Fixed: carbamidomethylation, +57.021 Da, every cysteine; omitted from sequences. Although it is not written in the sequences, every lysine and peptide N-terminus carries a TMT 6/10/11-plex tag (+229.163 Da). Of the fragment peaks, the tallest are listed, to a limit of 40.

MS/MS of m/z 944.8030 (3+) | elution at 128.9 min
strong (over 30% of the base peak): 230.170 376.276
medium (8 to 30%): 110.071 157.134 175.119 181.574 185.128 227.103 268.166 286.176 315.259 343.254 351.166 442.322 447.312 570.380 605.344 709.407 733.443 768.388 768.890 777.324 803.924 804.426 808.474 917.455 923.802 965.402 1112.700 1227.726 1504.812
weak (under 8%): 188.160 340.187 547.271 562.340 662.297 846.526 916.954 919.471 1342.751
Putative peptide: LVQYLRECEDVM[Oxidation]DW[Dioxidation]INDK
Match confidence: tentative, 40%
Neutral mass: 2831.387 Da
Assigned peaks: 376.276 (y1 +K), 605.344 (y3 +ND), 343.254 (b1 +L), 442.322 (b2 +V), 570.380 (b3 +Q), 733.443 (b4 +Y), 846.526 (b5 +L), 768.388 (b10(2+)), 919.471 (y5-NH3), 315.259 (a1), 230.170 (tag ion), 768.890 (b10(2+)+i)

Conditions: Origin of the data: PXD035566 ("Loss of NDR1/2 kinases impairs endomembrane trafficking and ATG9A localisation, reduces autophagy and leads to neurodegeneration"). The sample was taken from Mus musculus. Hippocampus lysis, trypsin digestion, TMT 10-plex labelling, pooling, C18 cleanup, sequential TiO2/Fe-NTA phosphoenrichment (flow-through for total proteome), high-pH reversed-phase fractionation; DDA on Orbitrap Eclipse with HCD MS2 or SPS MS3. Sample details: strain: C57BL/6J background; material: hippocampus; time: postnatal day 20; extract: total proteome (phospho-enrichment flow-through), high-pH reversed-phase fraction; tmt mix: 5 control and 5 Ndr1/2 double knockout hippocampi; fraction: high-pH fraction 4. Enzyme: trypsin. The fragmentation method was HCD, and the measurements were made on Orbitrap Eclipse.